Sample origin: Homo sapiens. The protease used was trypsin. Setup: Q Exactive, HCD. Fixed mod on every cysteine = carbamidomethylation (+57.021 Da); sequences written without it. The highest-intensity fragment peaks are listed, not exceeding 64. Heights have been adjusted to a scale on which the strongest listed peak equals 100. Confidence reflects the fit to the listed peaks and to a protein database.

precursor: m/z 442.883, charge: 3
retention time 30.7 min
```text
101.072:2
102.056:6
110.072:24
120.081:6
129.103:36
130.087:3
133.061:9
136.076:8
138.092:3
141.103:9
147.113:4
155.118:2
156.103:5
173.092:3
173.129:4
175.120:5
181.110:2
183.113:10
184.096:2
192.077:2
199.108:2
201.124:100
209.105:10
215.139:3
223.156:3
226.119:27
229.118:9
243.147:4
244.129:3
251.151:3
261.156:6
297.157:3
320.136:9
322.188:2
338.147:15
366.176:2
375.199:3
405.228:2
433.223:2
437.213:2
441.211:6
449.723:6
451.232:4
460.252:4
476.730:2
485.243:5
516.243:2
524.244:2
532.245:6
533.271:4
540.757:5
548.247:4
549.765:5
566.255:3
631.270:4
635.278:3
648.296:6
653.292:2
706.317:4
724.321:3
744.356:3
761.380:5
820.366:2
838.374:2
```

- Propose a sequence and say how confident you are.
  DLEAHIDSANKN
Confidence: firm

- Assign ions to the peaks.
  imm(E) 102.056; imm(H) 110.072; y1 133.061; internal AH-CO 181.110; a2 201.124; internal AH 209.105; internal HI-CO 223.156; b2 229.118; y2-H2O 243.147; y2-NH3 244.129; internal HI 251.151; y2 261.156; internal EAH-H2O 320.136; internal AHI 322.188; internal EAH 338.147; internal HID 366.176; y3 375.199; p-NH3+++ 437.213; b8++ 441.211; y8++ 449.723; internal LEAH 451.232; b9++ 476.730; y9++ 485.243; y5-NH3 516.243; y5 533.271; y10-H2O++ 540.757; b5-H2O 548.247; y10++ 549.765; b5 566.255; y6-NH3 631.270; y6 648.296; y7-NH3 744.356; y7 761.380

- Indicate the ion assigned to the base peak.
  That's a2 at m/z 201.124, in other words the first 2 residues (DL), charge 1+, minus CO.

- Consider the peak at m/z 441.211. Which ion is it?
  That peak, m/z 441.211, is b8++: the first 8 residues (DLEAHIDS), charge 2+.